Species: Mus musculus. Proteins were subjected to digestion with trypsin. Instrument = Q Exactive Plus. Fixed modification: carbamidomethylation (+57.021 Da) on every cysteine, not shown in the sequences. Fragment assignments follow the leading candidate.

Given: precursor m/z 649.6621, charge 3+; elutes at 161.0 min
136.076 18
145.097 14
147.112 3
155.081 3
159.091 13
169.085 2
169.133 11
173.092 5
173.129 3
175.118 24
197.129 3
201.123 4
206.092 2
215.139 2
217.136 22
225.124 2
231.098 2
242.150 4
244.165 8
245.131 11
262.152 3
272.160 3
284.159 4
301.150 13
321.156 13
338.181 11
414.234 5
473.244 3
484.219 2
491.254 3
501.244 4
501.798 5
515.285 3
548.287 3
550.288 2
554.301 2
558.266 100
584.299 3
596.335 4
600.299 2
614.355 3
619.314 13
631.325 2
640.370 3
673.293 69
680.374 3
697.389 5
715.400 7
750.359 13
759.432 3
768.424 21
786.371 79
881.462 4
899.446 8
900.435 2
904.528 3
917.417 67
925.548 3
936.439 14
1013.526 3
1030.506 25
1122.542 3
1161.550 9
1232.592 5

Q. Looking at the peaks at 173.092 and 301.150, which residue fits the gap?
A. Gap of 128.058 observed, consistent with residue mass 128.059 for glutamine (Q).

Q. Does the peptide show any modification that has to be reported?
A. No, none to report.

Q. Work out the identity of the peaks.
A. 175.12 y1, 338.18 y2, 501.24 y3, 558.27 y4, 673.29 y5, 786.37 y6, 917.42 y7, 1030.51 y8, 1161.55 y9, 1232.59 y10, 173.09 b2, 301.15 b3, 414.23 b4, 515.29 b5, 715.40 b7, 321.16 y2-17, 484.22 y3-17, 155.08 b2-18, 584.30 b6-18, 697.39 b7-18, 768.42 b8-18, 1013.53 b10-17, 145.10 a2, 173.13 internal SL-28, 197.13 internal LT-18, 201.12 internal SL, 215.14 internal LT, 217.14 internal ML-28, 242.15 internal QL, 245.13 internal ML, 272.16 internal SLA, 473.24 internal LMLD, 136.08 Imm-Y

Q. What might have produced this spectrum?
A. TAQLTSLAMLMLDGYYR
Confidence: 99%

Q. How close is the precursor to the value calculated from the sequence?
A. The m/z should be 649.6620 in theory, so the error is +0.2 ppm.